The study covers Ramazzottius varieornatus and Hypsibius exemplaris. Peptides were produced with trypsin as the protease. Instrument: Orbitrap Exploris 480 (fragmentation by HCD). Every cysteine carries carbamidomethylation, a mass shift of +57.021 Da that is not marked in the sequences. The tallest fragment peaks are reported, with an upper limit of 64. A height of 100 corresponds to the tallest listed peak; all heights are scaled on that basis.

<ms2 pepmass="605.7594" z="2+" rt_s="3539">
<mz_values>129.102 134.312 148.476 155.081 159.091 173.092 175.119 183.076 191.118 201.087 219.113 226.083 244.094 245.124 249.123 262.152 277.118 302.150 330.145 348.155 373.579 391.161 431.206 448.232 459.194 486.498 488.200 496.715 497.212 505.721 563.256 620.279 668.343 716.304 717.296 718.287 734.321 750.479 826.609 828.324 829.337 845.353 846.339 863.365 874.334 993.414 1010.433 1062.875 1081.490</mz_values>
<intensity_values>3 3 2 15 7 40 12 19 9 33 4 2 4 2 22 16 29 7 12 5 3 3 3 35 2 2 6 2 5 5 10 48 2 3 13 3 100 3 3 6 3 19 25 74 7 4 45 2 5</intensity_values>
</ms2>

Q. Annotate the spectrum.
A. y1 +R at 175.12, y2 +S at 262.15, y3 +W at 448.23, y4 +D at 563.26, y5 +G at 620.28, y6 +N at 734.32, y7 +E at 863.37, y8 +F at 1010.43, y8^2+ at 505.72, b2 +EA at 201.09, b3 +F at 348.16, y2-NH3 at 245.12, y3-NH3 at 431.21, y6-H2O at 716.30, y6-NH3 at 717.30, y7-H2O at 845.35, y7-NH3 at 846.34, y8-NH3 at 993.41, y8-H2O^2+ at 496.72, y8-NH3^2+ at 497.21, b2-H2O at 183.08, b3-H2O at 330.15, a2 at 173.09, AF-CO internal at 191.12, AF internal at 219.11, EN-H2O internal at 226.08, EN internal at 244.09, FE-CO internal at 249.12, FE internal at 277.12, FEN internal at 391.16, Imm-W at 159.09

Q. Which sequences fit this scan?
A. EAFENGDWSR
ID confidence: very high, 99%
Also possible: none

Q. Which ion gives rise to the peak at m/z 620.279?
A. m/z 620.279 is y5: the last 5 residues (GDWSR), charge 1+.

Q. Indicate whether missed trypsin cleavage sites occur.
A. No missed cleavages.

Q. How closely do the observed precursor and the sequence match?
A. -0.7 ppm, based on a calculated m/z of 605.7598.

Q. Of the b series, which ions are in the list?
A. b2 and b3.